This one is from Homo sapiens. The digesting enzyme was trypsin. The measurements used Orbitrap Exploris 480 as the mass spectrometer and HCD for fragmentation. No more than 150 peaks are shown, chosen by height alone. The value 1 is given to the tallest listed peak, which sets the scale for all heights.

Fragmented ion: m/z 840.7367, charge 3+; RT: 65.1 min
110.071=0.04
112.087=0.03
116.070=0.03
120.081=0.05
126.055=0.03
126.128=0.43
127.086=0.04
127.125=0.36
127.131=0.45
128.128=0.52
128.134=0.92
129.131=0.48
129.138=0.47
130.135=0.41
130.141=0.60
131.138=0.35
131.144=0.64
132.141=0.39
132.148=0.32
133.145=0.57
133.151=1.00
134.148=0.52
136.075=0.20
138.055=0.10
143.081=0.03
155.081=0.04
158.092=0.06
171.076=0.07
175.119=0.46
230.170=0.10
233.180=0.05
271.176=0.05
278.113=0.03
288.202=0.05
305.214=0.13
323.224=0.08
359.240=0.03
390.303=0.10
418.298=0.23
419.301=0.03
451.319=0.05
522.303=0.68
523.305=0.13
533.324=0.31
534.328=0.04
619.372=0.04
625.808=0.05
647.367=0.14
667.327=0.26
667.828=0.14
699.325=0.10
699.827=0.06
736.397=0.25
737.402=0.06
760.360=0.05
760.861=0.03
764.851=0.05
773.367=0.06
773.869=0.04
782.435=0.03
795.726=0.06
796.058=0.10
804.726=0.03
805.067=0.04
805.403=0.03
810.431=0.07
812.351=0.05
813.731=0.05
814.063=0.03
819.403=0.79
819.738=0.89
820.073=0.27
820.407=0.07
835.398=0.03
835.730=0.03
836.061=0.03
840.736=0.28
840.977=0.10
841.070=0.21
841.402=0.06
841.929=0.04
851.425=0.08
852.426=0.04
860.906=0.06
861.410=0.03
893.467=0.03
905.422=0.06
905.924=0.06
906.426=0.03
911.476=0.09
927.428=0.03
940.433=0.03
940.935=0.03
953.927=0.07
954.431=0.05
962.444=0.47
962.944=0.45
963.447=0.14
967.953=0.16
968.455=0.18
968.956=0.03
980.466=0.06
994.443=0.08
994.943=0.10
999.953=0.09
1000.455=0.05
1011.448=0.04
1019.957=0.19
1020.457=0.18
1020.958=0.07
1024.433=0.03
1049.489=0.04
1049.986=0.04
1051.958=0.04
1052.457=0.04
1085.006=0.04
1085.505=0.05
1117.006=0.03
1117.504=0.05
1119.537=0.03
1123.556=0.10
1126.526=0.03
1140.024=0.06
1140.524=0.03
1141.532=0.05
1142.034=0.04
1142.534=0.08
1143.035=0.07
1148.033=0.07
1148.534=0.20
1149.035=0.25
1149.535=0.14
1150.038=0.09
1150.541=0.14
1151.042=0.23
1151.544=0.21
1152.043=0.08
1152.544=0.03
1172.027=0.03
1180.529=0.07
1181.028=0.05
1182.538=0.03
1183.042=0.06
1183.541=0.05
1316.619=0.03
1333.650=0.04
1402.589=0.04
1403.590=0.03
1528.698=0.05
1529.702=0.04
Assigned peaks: [(175.119, "y1 +R"), (288.202, "y2 +I"), (359.240, "y3 +A"), (522.303, "y4 +Y"), (736.397, "y6 +VD"), (851.425, "y7 +D"), (980.466, "y8 +E"), (625.808, "y10²⁺ +NR"), (699.325, "y11²⁺ +M[Oxidation]"), (994.443, "y16²⁺"), (1051.958, "y17²⁺ +N[Deamidated]"), (418.298, "b1 +[TMTpro]-I"), (533.324, "b2 +N[Deamidated]"), (647.367, "b3 +N"), (810.431, "b4 +Y"), (911.476, "b5 +T"), (1123.556, "b7 +PD"), (835.398, "b11²⁺"), (999.953, "b14²⁺ +DVD"), (1117.006, "b16²⁺ +YA"), (158.092, "y1-NH3"), (271.176, "y2-NH3"), (1119.537, "y9-NH3"), (1333.650, "y11-CH4SO"), (667.327, "y11-CH4SO²⁺"), (962.444, "y16-CH4SO²⁺"), (1019.957, "y17-CH4SO²⁺"), (893.467, "b5-H2O"), (390.303, "a1"), (619.372, "a3"), (782.435, "a4"), (819.403, "prec-CH4SO³⁺"), (840.736, "prec³⁺"), (278.113, "internal-NY"), (112.087, "immonium R-NH3"), (136.075, "immonium Y"), (305.214, "whole tag"), (126.128, "reporter"), (127.125, "reporter"), (127.131, "reporter"), (128.128, "reporter"), (128.134, "reporter"), (129.131, "reporter"), (129.138, "reporter"), (130.135, "reporter"), (130.141, "reporter"), (131.138, "reporter"), (131.144, "reporter"), (132.141, "reporter"), (132.148, "reporter"), (133.145, "reporter"), (133.151, "reporter"), (134.148, "reporter"), (419.301, "b1 iso1"), (523.305, "y4 iso1"), (534.328, "b2 iso1"), (667.828, "y11-CH4SO²⁺ iso1"), (699.827, "y11²⁺ iso1"), (737.402, "y6 iso1"), (819.738, "prec-CH4SO³⁺ iso1"), (820.073, "prec-CH4SO³⁺ iso2"), (820.407, "prec-CH4SO³⁺ iso3"), (841.070, "prec³⁺ iso1"), (841.402, "prec³⁺ iso2"), (852.426, "y7 iso1"), (962.944, "y16-CH4SO²⁺ iso1"), (963.447, "y16-CH4SO²⁺ iso2"), (994.943, "y16²⁺ iso1"), (1000.455, "b14²⁺ iso1"), (1020.457, "y17-CH4SO²⁺ iso1"), (1020.958, "y17-CH4SO²⁺ iso2"), (1052.457, "y17²⁺ iso1"), (1117.504, "b16²⁺ iso1")]
Peptide matches:
  [TMTpro]-IN[Deamidated]NYTPDM[Oxidation]NREDVDYAIR	0.99
Modified residues: a TMTpro tag on the N-terminus, deamidation on N2 and oxidation on M8
Elemental formula: C101[13C]7H167N27[15N]2O38S
Calculated mass: 2519.1923 Da
Mass error: -1.6 ppm
Share of listed intensity explained: 78%
Cleavages seen: 14 of 17
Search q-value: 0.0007
Protein match: Macrophage metalloelastase (MMP12, P39900)
Neutral mass: 2519.188 Da
Order taken from the database: P6-D7, N9-R10, V13-D14